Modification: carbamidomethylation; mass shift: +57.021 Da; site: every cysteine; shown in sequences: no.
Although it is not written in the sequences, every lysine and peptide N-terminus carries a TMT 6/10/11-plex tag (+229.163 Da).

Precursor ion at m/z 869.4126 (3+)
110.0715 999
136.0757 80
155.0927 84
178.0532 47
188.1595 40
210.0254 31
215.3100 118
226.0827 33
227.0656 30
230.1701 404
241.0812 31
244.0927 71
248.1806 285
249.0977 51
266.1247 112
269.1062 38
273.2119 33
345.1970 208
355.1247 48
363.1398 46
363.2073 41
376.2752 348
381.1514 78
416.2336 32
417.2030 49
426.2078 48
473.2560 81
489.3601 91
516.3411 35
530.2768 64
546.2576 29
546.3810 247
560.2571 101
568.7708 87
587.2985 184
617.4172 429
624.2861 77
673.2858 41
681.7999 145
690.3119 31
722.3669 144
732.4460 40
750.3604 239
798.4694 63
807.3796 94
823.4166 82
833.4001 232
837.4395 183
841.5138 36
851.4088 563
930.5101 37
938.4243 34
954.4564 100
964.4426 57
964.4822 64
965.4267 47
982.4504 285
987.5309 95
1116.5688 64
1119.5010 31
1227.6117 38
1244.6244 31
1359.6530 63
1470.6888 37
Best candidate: DQGGYTMHQDQEGD[Dehydrated]TDAGLK
Confidence: 45%
Next best: DQGGYTMHQDQEGDT[Dehydrated]DAGLK 40%
Localization is not certain.
Protein match: Microtubule-associated protein tau (MAPT, P10636); Location: 25-44; Protein's organism: Homo sapiens
Assignments (best match):
110.0715 999 immonium H
136.0757 80 immonium Y
155.0927 84 ?
178.0532 47 ?
188.1595 40 ?
210.0254 31 ?
215.3100 118 ?
226.0827 33 ?
227.0656 30 ?
230.1701 404 tag ion
241.0812 31 ?
244.0927 71 int(QD)
248.1806 285 ?
249.0977 51 ?
266.1247 112 int(HQ)
269.1062 38 int(MH)
273.2119 33 ?
345.1970 208 b1
355.1247 48 ?
363.1398 46 ?
363.2073 41 ?
376.2752 348 y1
381.1514 78 int(HQD)
416.2336 32 ?
417.2030 49 ?
426.2078 48 ?
473.2560 81 b2
489.3601 91 y2
516.3411 35 ?
530.2768 64 b3
546.2576 29 ?
546.3810 247 y3
560.2571 101 b8++
568.7708 87 ?
587.2985 184 b4
617.4172 429 y4
624.2861 77 b9++
673.2858 41 b10-NH3++
681.7999 145 b10++
690.3119 31 ?
722.3669 144 a5
732.4460 40 y5
750.3604 239 b5
798.4694 63 ?
807.3796 94 ?
823.4166 82 a6
833.4001 232 b6-H2O
837.4395 183 ?
841.5138 36 ?
851.4088 563 b6
930.5101 37 y7
938.4243 34 ?
954.4564 100 a7
964.4426 57 b7-H2O
964.4822 64 ?
965.4267 47 b7-NH3
982.4504 285 b7
987.5309 95 y8
1116.5688 64 y9
1119.5010 31 b8
1227.6117 38 y10-NH3
1244.6244 31 y10
1359.6530 63 y11
1470.6888 37 y12-NH3

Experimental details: The sample was taken from Homo sapiens. Sample details: treatment: in vitro phosphorylation by ZAP70. Peptides were generated by digestion with trypsin.